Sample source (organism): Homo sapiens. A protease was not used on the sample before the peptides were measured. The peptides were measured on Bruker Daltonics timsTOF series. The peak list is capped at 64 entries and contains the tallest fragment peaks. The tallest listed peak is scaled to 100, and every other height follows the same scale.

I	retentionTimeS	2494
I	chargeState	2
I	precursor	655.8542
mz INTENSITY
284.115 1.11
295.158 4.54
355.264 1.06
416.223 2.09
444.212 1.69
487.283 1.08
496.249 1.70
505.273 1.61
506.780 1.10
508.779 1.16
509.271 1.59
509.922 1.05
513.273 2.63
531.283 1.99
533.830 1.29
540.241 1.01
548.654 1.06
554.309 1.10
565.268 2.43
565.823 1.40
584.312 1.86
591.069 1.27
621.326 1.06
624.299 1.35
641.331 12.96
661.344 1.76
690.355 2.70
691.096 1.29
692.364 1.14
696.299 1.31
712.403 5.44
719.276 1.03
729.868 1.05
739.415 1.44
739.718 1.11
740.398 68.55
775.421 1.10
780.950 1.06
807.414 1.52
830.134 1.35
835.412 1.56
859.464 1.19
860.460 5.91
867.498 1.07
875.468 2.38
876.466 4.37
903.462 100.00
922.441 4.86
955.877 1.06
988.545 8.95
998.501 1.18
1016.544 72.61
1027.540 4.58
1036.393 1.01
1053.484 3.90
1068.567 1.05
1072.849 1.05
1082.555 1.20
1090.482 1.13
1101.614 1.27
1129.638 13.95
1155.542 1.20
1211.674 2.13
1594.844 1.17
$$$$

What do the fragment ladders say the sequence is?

In neutral form, the 2+ precursor at m/z 655.8542 has a mass of 1309.694 Da.

Starting from a proton (1.007), the b series reads from the N-terminus:
b? 513.273: +512.266 = residues not identified by this step
b? 584.312: +71.039 = A
b? 641.331: +57.019 = G
b? 740.398: +99.067 = V
b? 903.462: +163.064 = Y
b? 1016.544: +113.082 = L/I
b? 1129.638: +113.094 = L/I
Gap from the last b ion to MH+ - H2O: 163.05 = Y

Putting the steps together: (512.266 Da)AGVYLLY. This is not a full sequence. I and L are not distinguished.

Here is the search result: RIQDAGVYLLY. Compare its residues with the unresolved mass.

- RIQD: calculated 512.271, observed 512.266
Total: 1309.703 Da calculated, 1309.694 Da from the precursor.

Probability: 99%
Ion assignments: 513.273 (b(4)), 584.312 (b(5)), 641.331 (b(6)), 740.398 (b(7)), 903.462 (b(8)), 1016.544 (b(9)), 508.779 (b(9) 2+), 1129.638 (b(10)), 496.249 (b(4)-NH3), 624.299 (b(6)-NH3), 712.403 (a(7)), 875.468 (a(8)), 988.545 (a(9))